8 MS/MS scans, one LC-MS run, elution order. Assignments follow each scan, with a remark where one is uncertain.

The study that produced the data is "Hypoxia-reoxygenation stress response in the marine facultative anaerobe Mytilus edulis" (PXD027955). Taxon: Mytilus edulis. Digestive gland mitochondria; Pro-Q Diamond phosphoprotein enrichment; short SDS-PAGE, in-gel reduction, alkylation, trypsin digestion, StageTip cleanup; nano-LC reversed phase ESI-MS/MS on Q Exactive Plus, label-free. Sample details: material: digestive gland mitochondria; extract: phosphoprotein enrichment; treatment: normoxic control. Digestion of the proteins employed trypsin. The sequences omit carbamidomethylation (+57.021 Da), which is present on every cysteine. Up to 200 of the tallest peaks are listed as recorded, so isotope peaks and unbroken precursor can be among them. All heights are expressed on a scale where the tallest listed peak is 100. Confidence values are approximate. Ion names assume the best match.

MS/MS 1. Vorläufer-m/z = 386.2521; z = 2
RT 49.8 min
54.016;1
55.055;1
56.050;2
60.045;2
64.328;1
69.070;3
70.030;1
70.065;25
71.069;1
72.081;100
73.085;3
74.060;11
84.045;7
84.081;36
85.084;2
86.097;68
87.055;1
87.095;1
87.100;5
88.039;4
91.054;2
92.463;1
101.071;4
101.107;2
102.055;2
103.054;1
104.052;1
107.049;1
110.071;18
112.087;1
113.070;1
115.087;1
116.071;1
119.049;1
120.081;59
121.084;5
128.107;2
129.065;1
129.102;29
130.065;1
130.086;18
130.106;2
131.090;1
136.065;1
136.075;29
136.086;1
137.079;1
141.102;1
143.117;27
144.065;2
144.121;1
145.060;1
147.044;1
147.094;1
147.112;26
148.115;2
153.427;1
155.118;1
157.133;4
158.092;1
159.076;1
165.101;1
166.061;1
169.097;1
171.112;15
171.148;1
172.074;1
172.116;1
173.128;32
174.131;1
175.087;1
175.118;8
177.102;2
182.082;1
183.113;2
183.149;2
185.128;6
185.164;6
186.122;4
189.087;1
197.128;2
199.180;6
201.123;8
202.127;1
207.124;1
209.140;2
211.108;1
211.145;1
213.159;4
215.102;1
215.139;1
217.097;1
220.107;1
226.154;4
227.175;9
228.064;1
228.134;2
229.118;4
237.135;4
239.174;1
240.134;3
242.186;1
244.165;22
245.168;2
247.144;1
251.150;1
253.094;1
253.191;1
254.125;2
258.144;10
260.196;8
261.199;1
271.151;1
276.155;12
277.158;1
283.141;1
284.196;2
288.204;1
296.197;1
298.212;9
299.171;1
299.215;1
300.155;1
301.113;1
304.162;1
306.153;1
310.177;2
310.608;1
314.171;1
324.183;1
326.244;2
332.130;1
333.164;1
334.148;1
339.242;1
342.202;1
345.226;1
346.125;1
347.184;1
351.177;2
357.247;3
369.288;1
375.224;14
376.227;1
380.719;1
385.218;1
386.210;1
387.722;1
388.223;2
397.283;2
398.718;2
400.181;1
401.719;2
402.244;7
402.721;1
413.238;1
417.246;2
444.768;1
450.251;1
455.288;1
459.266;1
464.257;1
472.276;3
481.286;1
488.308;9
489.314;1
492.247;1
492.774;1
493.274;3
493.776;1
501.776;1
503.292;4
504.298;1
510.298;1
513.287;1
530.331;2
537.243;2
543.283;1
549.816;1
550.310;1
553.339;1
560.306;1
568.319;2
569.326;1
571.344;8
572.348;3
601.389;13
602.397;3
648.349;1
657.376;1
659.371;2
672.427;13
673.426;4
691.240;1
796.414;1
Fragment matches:
147.112	y1 +K
276.155	y2 +E
375.224	y3 +V
488.308	y4 +L
601.389	y5 +L
672.427	y6 +A
171.112	b2 +VA
284.196	b3 +L
397.283	b4 +L
129.102	y1-H2O
130.086	y1-NH3
258.144	y2-H2O
143.117	a2
369.288	a4
157.133	internal AL-CO
185.128	internal AL
185.164	internal LV-CO
199.180	internal LL-CO
201.123	internal VE-CO
211.108	internal VE-H2O
213.159	internal LV
227.175	internal LL
229.118	internal VE
298.212	internal ALL
326.244	internal LLV
342.202	internal LVE
455.288	internal LLVE
72.081	V immonium
84.045	E-H2O immonium
84.081	K-NH3 immonium
86.097	L/I immonium
101.107	K immonium
102.055	E immonium
73.085	V immonium M+1
85.084	K-NH3 immonium M+1
87.100	L/I immonium M+1
130.106	y1-H2O M+1
131.090	y1-NH3 M+1
144.121	a2 M+1
148.115	y1 M+1
172.116	b2 M+1
202.127	internal VE-CO M+1
277.158	y2 M+1
299.215	internal ALL M+1
376.227	y3 M+1
489.314	y4 M+1
602.397	y5 M+1
673.426	y6 M+1
Leading candidate: VALLVEK
Posterior probability: 0.90
Elemental formula: C36H66N8O10

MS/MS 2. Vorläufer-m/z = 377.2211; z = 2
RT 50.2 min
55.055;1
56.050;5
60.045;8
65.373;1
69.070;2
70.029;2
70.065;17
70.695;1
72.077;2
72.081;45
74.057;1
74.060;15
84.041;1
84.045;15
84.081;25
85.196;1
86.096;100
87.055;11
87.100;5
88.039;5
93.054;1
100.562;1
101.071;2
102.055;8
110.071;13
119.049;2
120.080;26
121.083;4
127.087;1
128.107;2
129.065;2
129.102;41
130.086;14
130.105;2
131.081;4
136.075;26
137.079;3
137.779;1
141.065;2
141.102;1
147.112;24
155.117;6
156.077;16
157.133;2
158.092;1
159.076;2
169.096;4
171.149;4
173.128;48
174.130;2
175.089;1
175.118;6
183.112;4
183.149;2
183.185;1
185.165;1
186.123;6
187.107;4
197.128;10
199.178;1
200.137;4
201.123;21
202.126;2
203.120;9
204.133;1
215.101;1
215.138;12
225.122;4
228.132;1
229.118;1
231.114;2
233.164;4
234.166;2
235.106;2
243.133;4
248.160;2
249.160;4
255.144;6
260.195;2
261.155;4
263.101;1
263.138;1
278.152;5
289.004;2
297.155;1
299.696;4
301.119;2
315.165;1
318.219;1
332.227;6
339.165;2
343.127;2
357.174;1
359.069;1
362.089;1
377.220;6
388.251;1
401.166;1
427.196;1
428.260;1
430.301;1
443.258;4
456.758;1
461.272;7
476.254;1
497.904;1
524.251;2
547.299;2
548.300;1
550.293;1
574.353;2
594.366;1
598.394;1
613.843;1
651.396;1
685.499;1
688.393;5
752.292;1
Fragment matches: none
Leading candidate: unknown

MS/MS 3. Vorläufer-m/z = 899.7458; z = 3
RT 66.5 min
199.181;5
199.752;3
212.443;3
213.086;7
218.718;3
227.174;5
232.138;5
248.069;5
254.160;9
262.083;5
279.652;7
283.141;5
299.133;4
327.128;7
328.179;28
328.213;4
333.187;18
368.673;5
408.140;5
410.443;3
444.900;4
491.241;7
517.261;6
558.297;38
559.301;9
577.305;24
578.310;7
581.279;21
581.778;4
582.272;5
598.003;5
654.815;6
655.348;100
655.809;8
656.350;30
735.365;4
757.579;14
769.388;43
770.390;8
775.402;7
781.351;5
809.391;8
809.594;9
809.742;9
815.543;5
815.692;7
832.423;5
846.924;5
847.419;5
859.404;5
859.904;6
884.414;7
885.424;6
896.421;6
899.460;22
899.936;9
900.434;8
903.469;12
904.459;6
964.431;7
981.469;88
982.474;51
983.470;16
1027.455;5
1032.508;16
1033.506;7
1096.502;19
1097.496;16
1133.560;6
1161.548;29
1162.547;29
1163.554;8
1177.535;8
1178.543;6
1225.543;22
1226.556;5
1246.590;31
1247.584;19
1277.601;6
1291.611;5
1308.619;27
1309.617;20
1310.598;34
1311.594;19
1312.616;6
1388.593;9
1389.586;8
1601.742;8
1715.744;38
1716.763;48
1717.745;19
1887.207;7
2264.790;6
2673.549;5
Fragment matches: none
Leading candidate: unassigned

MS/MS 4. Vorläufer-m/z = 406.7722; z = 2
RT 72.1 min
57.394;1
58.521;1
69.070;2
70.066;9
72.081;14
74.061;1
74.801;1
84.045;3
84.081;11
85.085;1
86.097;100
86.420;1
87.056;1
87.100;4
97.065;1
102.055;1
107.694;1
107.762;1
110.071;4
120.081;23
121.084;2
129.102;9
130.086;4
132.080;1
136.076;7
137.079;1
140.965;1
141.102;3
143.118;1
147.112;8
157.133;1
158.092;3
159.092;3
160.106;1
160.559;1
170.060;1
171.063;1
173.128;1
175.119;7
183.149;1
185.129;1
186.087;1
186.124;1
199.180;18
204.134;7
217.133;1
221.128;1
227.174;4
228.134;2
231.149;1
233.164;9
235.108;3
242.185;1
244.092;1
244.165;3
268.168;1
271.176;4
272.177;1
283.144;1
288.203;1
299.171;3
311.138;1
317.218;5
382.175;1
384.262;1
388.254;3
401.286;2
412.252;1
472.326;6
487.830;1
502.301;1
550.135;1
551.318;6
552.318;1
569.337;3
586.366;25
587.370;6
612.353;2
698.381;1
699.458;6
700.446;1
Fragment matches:
175.119	y1 +R
288.203	y2 +L
401.286	y3 +L
472.326	y4 +A
586.366	y5 +N
699.458	y6 +L
227.174	b2 +LL
412.252	b4 +NA
158.092	y1-NH3
271.176	y2-NH3
384.262	y3-NH3
569.337	y5-NH3
199.180	a2
157.133	internal AL-CO
185.129	internal AL
186.087	internal NA
228.134	internal LN
299.171	internal LNA
86.097	L/I immonium
87.056	N immonium
87.100	L/I immonium M+1
272.177	y2-NH3 M+1
587.370	y5 M+1
Leading candidate: LLNALLR
Posterior probability: 0.90
Elemental formula: C37H69N11O9

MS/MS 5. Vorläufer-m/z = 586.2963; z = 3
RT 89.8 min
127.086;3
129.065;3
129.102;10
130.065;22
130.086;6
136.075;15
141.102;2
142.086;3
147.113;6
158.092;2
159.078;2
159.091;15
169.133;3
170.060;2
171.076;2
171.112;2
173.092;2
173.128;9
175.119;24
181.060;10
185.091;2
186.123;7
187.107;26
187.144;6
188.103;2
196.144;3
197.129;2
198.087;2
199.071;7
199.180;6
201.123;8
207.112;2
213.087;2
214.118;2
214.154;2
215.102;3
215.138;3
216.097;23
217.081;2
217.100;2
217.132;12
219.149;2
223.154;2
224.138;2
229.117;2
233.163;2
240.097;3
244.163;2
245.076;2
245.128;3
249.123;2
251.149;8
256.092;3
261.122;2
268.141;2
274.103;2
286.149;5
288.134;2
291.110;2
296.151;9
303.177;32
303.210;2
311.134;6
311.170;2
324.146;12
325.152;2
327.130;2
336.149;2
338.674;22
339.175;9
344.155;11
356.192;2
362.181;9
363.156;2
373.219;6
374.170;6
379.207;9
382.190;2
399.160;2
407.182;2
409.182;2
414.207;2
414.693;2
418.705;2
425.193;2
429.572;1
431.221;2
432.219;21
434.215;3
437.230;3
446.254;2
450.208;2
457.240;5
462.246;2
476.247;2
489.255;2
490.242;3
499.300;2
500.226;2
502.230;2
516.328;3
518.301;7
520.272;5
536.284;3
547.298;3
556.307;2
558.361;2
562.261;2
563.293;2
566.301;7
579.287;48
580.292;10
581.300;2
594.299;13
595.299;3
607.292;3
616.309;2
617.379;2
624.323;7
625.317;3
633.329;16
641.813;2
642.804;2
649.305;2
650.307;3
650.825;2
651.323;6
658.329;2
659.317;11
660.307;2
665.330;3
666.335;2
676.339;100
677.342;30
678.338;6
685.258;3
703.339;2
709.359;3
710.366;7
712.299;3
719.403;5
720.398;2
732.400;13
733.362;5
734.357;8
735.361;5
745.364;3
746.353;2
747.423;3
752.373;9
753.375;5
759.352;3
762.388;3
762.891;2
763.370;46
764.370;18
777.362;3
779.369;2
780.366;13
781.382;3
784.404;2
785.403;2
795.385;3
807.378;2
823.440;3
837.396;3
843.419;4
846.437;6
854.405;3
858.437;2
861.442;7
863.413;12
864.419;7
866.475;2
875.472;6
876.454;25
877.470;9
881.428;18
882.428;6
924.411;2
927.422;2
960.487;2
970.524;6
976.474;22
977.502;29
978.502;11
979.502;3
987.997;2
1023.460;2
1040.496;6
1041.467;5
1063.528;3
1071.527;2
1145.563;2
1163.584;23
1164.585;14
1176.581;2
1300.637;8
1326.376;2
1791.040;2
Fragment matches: none
Leading candidate: no peptide assigned

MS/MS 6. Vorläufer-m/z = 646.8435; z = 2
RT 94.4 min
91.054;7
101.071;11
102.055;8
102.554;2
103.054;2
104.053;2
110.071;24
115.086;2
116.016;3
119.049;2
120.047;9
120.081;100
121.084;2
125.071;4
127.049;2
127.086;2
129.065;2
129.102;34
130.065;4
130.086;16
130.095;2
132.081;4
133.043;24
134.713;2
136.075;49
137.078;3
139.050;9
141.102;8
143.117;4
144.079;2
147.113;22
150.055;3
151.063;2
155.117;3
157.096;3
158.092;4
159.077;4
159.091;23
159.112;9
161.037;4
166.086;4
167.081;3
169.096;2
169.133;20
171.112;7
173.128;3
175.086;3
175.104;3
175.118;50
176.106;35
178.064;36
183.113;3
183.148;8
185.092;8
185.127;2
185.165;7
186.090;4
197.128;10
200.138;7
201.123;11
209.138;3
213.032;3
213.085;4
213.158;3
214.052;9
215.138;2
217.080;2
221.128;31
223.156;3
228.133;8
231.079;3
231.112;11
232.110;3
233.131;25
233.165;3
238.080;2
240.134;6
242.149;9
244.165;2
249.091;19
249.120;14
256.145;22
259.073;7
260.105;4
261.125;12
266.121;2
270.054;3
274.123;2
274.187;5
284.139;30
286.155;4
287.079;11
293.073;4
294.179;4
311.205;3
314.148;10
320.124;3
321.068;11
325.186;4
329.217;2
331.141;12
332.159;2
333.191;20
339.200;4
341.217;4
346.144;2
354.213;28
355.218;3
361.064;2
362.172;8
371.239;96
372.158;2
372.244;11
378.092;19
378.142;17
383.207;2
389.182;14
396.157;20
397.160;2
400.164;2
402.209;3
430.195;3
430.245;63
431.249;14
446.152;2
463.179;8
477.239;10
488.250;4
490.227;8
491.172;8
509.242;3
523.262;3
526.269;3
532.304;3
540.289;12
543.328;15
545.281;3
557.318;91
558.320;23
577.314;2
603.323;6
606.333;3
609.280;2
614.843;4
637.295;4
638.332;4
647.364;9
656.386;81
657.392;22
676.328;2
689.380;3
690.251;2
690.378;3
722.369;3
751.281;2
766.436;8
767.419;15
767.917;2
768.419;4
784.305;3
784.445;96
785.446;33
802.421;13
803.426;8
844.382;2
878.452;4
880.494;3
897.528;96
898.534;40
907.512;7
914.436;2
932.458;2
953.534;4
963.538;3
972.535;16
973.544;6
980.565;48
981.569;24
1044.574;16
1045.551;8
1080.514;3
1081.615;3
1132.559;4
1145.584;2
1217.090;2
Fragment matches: none
Leading candidate: none found
Several fragments fit a peptide of similar m/z: CCGLCVLPWK, charge 2, m/z 646.80; its peaks: y1 147.113, b2 321.068, y2 333.191, b3 378.092, y3 430.245, b4 491.172, y4 543.328, y8 972.535, y9 1132.559

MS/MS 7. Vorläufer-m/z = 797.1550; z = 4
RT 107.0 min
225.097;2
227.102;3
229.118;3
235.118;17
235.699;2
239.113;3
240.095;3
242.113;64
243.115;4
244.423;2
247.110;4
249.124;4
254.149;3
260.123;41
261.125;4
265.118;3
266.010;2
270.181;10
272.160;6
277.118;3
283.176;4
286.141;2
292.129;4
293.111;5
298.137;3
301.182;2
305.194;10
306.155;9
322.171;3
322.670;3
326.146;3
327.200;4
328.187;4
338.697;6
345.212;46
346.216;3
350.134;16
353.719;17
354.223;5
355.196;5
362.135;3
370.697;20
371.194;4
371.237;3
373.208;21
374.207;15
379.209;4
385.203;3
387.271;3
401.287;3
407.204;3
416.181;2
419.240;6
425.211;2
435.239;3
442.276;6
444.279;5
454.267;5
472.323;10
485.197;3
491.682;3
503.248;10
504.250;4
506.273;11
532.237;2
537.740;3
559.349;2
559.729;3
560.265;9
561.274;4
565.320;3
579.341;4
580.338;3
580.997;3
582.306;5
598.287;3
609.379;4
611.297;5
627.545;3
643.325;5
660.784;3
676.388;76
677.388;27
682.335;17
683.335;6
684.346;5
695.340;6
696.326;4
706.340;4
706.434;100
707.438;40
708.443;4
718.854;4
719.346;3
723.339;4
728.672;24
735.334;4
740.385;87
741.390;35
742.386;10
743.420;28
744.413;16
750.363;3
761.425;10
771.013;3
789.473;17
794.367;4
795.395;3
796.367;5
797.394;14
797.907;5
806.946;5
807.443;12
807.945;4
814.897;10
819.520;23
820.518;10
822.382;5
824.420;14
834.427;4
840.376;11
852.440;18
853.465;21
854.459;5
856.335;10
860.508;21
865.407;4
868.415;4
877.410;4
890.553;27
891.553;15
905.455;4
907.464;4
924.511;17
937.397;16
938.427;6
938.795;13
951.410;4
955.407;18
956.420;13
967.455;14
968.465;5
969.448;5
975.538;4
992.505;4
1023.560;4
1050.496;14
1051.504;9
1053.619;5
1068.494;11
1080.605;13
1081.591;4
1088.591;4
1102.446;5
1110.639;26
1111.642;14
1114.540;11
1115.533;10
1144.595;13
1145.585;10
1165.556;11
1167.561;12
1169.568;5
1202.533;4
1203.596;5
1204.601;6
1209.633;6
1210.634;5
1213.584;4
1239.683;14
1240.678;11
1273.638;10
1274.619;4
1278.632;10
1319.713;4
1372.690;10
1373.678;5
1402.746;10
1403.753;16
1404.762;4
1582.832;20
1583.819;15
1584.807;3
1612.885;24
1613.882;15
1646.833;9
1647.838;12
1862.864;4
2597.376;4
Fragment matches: none
Leading candidate: no peptide assigned
Several fragments fit a peptide of similar m/z: TTGIVLDSGDGVSHTVPIYEGYALPHAIM(ox)R, charge 4, m/z 797.16; its peaks: b3 260.123, b4 373.208, y3 435.239, y4 506.273, y6 740.385, y7 853.465, y8 924.511, y10 1144.595, y11 1273.638, y14 1646.833

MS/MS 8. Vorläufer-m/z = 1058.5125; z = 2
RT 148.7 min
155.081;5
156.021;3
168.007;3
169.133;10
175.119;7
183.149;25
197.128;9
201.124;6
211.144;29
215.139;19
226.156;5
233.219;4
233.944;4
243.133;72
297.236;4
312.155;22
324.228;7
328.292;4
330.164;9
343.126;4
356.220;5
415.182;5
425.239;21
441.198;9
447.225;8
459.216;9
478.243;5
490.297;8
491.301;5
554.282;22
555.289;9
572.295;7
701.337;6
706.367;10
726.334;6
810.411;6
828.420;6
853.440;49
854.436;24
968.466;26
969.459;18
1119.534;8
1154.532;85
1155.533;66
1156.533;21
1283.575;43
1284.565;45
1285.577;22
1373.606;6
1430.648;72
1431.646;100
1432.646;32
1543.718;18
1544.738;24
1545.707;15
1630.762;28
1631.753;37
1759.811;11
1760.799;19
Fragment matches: none
Leading candidate: unidentified
Several fragments fit a peptide of similar m/z: IEIESLFEGEDFSETLTR, charge 2, m/z 1058.01; its peaks: y1 175.119, b2 243.133, b3 356.220, y4 490.297, b5 572.295, y7 853.440, y8 968.466, y10 1154.532, y11 1283.575, y12 1430.648, y13 1543.718, y14 1630.762, y15 1759.811